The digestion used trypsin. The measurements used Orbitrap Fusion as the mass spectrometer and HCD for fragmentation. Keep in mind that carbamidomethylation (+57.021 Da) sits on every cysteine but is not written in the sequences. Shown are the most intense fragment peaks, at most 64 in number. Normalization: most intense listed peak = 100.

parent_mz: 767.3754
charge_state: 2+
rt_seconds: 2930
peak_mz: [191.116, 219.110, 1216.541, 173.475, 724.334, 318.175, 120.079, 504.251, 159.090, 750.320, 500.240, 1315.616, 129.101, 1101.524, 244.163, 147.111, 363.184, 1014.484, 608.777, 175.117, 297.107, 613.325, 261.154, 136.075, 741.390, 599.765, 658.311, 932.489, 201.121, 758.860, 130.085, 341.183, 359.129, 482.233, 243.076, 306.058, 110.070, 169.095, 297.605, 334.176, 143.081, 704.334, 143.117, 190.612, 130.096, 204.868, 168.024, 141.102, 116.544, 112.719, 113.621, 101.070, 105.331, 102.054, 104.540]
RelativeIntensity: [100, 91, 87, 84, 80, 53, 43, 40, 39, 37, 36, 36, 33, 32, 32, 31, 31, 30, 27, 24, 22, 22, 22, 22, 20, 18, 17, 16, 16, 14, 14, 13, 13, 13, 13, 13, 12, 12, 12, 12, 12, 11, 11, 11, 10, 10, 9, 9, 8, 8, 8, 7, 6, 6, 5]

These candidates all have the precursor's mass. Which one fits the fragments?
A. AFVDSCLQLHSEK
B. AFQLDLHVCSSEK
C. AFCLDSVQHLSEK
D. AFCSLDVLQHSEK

Answer: A, AFVDSCLQLHSEK. Matched b and y fragment ions: 12 for A, 5 for B, 7 for C and 7 for D.

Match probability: 99%
Explained peaks:
101.070: Imm-Q
102.054: Imm-E
110.070: Imm-H
120.079: Imm-F
129.101: y1-H2O
130.085: y1-NH3
147.111: y1
191.116: a2
219.110: b2
318.175: b3
363.184: y3
482.233: y4-H2O
500.240: y4
608.777: y10++
613.325: y5
658.311: y11++
1014.484: y8
1101.524: y9
1216.541: y10
1315.616: y11